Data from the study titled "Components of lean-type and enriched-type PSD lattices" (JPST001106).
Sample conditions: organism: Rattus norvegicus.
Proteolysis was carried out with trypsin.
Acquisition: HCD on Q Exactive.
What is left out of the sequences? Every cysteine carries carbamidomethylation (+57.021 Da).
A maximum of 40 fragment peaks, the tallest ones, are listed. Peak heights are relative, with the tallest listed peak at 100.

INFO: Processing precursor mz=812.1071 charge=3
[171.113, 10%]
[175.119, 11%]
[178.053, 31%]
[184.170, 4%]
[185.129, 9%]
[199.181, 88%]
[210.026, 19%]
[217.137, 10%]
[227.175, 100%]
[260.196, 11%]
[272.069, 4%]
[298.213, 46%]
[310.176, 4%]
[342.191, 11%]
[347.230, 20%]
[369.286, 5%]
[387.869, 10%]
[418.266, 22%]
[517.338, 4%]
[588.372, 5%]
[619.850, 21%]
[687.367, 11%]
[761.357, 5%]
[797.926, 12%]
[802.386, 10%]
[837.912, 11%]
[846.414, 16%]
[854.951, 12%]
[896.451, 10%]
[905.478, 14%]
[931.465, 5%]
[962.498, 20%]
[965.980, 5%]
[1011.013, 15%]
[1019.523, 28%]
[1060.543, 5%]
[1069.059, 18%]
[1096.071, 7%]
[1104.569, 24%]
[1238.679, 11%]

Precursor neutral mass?
That works out to 2433.299 Da: (m/z − 1.00728) × 3.

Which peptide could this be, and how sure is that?
LLAVNNTNLQDVRHEEAVASLK (confidence 99%)

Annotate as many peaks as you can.
int. AV	171.113
int. LA	185.129
a2+	199.181
b2+	227.175
y2+	260.196
b3+	298.213
y3+	347.230
y4+	418.266
y5+	517.338
y6+	588.372
y11++	619.850
y14++	797.926
y15++	854.951
y16++	905.478
y17++	962.498
y18-NH3++	1011.013
y18++	1019.523
y19-NH3++	1060.543
y19++	1069.059
y20-NH3++	1096.071
y20++	1104.569
y11+	1238.679

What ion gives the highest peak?
The peak at m/z 227.175 belongs to b2+, i.e. the first 2 residues (LL), charge 1+.

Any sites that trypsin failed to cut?
The number of missed sites is 1: after R13.

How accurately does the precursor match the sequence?
Calculated m/z: 812.1065; error: +0.8 ppm.

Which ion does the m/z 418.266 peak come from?
m/z 418.266 is labelled y4+, which refers to the last 4 residues (ASLK), charge 1+.